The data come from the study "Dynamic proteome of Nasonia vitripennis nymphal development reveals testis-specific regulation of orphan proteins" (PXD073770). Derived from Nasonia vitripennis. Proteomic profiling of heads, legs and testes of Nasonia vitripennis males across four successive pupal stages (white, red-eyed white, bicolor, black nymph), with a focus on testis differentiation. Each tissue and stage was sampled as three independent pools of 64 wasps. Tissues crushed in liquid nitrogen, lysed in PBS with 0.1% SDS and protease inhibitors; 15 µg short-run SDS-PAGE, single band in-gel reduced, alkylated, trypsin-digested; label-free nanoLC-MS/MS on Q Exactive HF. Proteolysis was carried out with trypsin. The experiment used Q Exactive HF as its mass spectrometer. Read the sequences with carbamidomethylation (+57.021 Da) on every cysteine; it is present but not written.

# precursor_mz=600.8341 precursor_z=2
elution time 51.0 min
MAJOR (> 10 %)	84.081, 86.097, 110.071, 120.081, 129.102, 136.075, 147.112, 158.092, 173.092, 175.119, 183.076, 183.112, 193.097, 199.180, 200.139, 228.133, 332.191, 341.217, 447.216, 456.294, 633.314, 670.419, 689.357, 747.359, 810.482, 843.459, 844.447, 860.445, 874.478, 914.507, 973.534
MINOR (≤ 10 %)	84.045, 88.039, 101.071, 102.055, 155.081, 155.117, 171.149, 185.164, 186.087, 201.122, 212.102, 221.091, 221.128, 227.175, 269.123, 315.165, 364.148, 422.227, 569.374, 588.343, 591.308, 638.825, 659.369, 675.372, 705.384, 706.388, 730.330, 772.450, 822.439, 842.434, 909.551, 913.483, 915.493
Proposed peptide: NLLLNSVDNAK (99%)
Precursor error: +2.2 ppm; Intensity explained: 54%; Protein: KIF-binding protein (A0A7M7R0E5); Species: Nasonia vitripennis; Neutral mass: 1199.654 Da
Assignments: Imm-K-NH3 84.081, Imm-L/I 86.097, Imm-D 88.039, y1-H2O+ 129.102, y1+ 147.112, internal NA-CO 158.092, internal NA 186.087, internal LL-CO 199.180, a2+ 200.139, y2-NH3+ 201.122, internal LL 227.175, b2+ 228.133, y3-NH3+ 315.165, y3+ 332.191, b3+ 341.217, y4+ 447.216, y6+ 633.314, y7-NH3+ 730.330, y7+ 747.359, y8-H2O+ 842.434, y8+ 860.445, y9+ 973.534